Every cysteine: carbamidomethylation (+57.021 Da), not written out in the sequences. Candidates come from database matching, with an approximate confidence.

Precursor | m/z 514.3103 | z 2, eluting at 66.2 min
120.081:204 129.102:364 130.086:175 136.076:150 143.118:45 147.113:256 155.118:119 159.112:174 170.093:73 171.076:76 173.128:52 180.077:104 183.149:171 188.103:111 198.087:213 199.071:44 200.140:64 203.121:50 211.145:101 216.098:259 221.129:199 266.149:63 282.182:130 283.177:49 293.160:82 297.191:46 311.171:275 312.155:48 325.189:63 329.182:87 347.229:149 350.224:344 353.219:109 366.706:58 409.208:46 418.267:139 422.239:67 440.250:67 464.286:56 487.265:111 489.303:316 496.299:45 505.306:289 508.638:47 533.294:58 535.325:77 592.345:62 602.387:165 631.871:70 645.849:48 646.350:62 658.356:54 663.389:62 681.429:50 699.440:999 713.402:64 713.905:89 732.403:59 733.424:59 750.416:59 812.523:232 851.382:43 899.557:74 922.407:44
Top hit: QSLPLAASLK 99%
Mods: none | Molecular formula: C46H82N12O14 | Share of listed intensity explained: 66% | Bond coverage: 8 of 9 | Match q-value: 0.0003 | Observed mass: 1026.606 Da | Order not shown by the fragments: S8-L9
Peak identities: y(1)-H2O 129.102, y(1)-NH3 130.086, y(1) 147.113, int(LP-CO) 183.149, a(2) 188.103, b(2)-H2O 198.087, b(2)-NH3 199.071, int(LP) 211.145, b(2) 216.098, int(PLA) 282.182, b(3)-H2O 311.171, b(3)-NH3 312.155, b(3) 329.182, y(3) 347.229, y(7) 2+ 350.224, int(PLAA) 353.219, b(4)-NH3 409.208, y(4) 418.267, int(PLAAS) 440.250, y(5) 489.303, p-H2O 2+ 505.306, b(6)-H2O 592.345, y(6) 602.387, b(7)-H2O 663.389, y(7)-H2O 681.429, y(7) 699.440, b(8)-H2O 750.416, y(8) 812.523, y(9) 899.557

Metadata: Proteins were proteolysed with trypsin. Measured on Orbitrap Exploris 480 (HCD).